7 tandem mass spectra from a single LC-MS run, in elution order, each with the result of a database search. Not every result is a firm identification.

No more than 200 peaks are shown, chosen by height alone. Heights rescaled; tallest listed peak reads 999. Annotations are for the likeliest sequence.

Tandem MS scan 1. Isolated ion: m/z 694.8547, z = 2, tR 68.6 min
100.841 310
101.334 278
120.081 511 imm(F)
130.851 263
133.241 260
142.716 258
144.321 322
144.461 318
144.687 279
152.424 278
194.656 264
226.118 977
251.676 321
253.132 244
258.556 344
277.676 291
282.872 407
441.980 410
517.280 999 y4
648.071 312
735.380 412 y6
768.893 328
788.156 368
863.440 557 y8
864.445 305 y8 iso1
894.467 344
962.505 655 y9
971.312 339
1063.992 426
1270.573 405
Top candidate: SNPQVGAAFPC(cam)IK (high, 90%)
Elemental formula: C61H97N17O18S; Neutral mass: 1387.695 Da

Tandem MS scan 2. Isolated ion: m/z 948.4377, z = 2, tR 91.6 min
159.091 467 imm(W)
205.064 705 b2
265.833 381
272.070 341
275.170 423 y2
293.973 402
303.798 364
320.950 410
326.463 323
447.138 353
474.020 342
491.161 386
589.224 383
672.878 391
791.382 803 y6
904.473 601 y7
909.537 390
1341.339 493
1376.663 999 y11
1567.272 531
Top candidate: M(ox)GTDVTDQQLGC(cam)LWQK (high, 90%)
Elemental formula: C79H126N22O28S2; Neutral mass: 1894.861 Da

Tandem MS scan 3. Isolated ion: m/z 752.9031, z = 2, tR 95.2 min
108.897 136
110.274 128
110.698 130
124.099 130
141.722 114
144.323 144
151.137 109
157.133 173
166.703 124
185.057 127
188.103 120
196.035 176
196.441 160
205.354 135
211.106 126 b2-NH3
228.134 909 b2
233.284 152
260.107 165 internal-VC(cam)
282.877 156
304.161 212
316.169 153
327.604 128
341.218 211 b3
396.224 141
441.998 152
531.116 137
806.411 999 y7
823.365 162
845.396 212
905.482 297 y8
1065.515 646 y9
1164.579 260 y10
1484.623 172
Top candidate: LNIVC(cam)VPTSFQAR (high, 90%)
Elemental formula: C66H109N19O19S; Neutral mass: 1503.792 Da

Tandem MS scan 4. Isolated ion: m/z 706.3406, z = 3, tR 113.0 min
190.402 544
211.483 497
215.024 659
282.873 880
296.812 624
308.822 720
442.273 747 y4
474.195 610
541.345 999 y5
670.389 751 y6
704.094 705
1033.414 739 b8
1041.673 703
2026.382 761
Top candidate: WTRPDMMDVTDVEVGLPR (low, 60%)
Neutral mass: 2116.000 Da

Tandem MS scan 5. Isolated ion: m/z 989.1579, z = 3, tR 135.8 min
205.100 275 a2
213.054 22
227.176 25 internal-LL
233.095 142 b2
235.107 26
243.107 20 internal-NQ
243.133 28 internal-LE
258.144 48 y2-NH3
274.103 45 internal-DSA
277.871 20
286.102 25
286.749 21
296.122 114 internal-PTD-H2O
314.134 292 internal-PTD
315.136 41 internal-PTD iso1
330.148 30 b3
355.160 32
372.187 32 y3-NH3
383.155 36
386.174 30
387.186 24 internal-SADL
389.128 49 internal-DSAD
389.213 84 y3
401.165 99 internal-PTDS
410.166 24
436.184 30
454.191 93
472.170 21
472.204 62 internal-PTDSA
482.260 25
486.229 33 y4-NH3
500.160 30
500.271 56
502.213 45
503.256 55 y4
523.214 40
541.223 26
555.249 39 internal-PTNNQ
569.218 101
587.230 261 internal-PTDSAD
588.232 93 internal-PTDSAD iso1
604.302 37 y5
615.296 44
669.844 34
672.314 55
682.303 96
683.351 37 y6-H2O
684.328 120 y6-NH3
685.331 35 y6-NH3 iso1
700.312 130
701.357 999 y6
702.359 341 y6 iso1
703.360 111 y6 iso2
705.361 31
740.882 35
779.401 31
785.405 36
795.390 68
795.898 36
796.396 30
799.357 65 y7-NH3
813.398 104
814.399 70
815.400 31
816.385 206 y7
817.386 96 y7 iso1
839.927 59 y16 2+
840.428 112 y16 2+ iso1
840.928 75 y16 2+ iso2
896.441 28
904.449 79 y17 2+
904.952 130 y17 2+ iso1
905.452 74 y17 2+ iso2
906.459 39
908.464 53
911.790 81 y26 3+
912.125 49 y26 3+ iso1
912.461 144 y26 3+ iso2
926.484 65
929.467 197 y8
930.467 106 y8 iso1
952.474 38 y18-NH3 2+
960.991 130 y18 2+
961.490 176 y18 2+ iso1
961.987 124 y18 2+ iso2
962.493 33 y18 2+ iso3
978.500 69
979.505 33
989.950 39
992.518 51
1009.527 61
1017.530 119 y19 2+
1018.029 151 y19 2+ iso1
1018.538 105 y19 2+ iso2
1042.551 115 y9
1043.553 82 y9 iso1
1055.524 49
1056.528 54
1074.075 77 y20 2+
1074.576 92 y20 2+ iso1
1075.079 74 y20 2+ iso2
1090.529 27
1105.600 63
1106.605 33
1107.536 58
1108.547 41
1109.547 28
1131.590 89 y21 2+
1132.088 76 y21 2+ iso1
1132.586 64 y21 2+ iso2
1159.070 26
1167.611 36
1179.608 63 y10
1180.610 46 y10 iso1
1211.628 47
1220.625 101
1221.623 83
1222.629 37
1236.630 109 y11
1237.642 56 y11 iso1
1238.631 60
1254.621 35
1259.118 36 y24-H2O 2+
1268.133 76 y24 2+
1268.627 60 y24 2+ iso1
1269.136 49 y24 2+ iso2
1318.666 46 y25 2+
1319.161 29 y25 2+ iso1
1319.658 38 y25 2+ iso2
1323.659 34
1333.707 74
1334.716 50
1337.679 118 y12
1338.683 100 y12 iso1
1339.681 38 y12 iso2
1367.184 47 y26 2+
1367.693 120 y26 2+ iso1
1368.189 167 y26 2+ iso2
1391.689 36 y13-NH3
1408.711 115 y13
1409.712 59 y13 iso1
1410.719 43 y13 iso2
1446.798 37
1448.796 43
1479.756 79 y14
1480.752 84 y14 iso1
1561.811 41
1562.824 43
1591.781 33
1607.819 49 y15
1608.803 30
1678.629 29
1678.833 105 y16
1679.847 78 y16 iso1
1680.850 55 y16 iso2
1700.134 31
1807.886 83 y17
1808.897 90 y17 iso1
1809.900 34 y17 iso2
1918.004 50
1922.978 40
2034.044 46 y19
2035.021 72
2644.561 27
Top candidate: TMPTDSADLLLEAQAATGHIIDPTNNQK (very high, 99%)
Elemental formula: C125H205N35O46S; Neutral mass: 2964.452 Da

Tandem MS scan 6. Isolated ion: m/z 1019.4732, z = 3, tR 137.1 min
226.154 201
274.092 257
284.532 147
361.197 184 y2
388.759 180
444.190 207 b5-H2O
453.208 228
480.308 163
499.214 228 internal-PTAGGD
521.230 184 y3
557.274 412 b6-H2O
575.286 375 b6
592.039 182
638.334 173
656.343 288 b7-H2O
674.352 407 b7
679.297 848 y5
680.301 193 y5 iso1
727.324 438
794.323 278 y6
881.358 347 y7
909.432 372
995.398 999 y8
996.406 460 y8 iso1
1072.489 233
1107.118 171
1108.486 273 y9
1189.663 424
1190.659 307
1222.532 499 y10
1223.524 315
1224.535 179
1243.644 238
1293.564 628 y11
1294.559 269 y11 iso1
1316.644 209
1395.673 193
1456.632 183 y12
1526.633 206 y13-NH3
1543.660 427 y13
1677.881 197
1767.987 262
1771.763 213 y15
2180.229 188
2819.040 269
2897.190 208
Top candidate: TGTAMLVPTAGGDLDLSYANLNSDGTC(cam)WR (very high, 99%)
Elemental formula: C129H202N36O46S2; Neutral mass: 3055.398 Da

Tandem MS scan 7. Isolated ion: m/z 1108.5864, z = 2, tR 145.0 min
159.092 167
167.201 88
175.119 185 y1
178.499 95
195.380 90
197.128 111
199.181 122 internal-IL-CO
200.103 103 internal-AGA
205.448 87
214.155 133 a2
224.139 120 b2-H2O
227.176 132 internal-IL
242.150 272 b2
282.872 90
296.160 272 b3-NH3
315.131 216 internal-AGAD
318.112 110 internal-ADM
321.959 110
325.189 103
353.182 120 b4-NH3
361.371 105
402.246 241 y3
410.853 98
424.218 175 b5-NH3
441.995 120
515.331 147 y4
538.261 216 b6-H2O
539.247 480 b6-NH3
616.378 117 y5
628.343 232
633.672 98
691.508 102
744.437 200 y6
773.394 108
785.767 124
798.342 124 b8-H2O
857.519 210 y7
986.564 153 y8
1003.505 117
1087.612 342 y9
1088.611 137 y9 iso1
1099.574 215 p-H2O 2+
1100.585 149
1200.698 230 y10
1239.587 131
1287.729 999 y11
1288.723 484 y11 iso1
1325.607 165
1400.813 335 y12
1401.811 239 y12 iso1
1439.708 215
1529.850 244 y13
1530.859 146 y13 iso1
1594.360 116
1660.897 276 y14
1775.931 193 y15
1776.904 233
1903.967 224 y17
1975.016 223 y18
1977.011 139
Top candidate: QLAGADMEISITELQTILNR (very high, 99%)
Elemental formula: C94H162N26O33S; Neutral mass: 2215.158 Da

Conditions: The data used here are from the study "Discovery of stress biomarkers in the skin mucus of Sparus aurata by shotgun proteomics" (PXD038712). The biological material was derived from Sparus aurata. Skin mucus diluted, solubilised with DTT/EDTA buffer, cleaned up with a 2D clean-up kit, SP3 preparation, trypsin/LysC digestion; nanoLC C18 (50 cm) on Q Exactive, positive DDA top-10 HCD. The sample: material: skin mucus; treatment: hypoxia. The proteins had been digested by trypsin. The mass spectrometer used for acquisition was Q Exactive.